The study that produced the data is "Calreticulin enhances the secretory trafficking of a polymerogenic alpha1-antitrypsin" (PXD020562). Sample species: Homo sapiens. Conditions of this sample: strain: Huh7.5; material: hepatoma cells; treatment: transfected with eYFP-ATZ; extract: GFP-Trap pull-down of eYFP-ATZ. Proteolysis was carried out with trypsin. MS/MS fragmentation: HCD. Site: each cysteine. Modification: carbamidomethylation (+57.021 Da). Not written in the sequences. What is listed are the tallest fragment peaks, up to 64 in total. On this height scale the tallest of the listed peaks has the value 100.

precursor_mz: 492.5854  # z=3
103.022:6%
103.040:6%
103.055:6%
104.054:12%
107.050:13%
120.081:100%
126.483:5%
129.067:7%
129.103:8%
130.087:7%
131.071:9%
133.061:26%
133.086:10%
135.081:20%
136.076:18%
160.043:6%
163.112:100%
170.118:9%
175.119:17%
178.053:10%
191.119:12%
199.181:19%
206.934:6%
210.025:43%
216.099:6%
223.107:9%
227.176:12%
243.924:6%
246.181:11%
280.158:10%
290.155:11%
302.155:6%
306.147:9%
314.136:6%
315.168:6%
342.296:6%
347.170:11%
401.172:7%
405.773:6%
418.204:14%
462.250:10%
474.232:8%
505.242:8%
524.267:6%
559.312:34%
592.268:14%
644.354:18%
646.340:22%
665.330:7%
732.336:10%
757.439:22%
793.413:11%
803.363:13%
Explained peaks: 246.181 (y2 +VK) | 462.250 (y4 +SE) | 559.312 (y5 +P) | 280.158 (y5++) | 646.340 (y6 +S) | 793.413 (y7 +F) | 306.147 (b3 +FAS) | 129.103 (y1-H2O) | 130.087 (y1-NH3) | 665.330 (b6-H2O) | 191.119 (a2) | 314.136 (internal PSE) | 120.081 (F immonium) | 136.076 (Y immonium)
Proposed sequence: FASYLTFSPSEVK
Match probability: 99%
Modifications: none | Formula: C70H102N14O21 | Precursor error: -0.0 ppm | Matched intensity: 33% | Cleavages seen: 6 of 12 | Protein: Delta-1-pyrroline-5-carboxylate synthase (ALDH18A1, P54886) | Protein positions: 650-662 | Organism: Homo sapiens | Neutral mass: 1474.734 Da | Stretches of unproven order: F1-S3, Y4-T6, S10-E11, V12-K13